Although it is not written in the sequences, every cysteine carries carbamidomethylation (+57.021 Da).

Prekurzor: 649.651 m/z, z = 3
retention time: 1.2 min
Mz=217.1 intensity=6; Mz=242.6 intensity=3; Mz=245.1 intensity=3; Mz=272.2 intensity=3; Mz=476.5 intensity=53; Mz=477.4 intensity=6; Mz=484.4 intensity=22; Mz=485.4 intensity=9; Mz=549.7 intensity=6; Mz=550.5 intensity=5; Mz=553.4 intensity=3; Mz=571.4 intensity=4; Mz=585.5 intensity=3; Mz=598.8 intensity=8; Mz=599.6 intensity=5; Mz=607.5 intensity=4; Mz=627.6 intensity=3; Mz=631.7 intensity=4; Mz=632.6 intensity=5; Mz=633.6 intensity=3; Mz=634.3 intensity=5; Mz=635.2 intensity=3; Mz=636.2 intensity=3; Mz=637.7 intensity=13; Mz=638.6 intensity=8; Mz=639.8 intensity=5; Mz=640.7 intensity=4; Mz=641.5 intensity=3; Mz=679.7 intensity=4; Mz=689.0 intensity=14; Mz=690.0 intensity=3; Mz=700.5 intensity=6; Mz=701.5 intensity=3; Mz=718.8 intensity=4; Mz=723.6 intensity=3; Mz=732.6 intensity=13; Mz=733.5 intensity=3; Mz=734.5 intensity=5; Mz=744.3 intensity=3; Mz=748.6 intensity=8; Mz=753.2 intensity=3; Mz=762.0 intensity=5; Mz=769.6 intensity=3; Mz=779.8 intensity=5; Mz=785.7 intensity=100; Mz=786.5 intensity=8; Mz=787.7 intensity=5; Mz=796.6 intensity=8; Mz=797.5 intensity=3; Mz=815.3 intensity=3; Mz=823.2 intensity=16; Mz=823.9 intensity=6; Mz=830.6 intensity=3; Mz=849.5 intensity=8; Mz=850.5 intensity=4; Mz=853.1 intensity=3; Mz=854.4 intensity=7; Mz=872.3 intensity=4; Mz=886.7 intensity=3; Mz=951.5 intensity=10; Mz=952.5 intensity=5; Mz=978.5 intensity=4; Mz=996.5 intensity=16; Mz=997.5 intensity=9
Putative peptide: not identified

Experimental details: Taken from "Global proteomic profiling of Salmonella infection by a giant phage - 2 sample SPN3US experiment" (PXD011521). The digestion used trypsin. Tandem mass spectra were obtained on LTQ Orbitrap Velos. Fragment tolerance: 0.5 m/z.